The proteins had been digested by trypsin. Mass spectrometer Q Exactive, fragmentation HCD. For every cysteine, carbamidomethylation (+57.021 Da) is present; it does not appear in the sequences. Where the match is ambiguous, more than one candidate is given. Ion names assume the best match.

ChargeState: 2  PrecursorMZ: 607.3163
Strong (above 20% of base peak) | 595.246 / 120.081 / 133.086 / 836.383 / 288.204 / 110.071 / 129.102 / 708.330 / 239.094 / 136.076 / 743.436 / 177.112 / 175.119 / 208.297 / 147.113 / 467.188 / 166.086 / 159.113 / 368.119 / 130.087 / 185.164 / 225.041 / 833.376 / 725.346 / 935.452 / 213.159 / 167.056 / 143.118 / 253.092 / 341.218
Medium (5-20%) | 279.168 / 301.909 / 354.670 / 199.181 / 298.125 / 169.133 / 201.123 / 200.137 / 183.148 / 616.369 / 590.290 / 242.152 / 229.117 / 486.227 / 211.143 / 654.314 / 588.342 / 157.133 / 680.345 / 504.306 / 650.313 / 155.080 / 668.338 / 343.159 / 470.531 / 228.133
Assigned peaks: [(166.086, "y1 +F"), (279.168, "y2 +L"), (253.092, "b2 +DH"), (368.119, "b3 +D"), (467.188, "b4 +V"), (595.246, "b5 +Q"), (298.125, "b5 2+"), (708.330, "b6 +I"), (354.670, "b6 2+"), (836.383, "b7 +Q"), (935.452, "b8 +V"), (341.218, "internal-VQI"), (343.159, "internal-DVQ"), (110.071, "H immonium"), (120.081, "F immonium")]
Leading candidate: DHDVQIQVLF
Assignment confidence: confident, 99%
Calculated monoisotopic mass: 1212.6139 Da | Precursor mass error: +3.4 ppm | Share of listed intensity explained: 36% | Backbone bonds with an ion: 8 of 9 | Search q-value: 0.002 | Neutral mass: 1212.618 Da | Specificity: one end was not made by the enzyme | Order taken from the database: D1-H2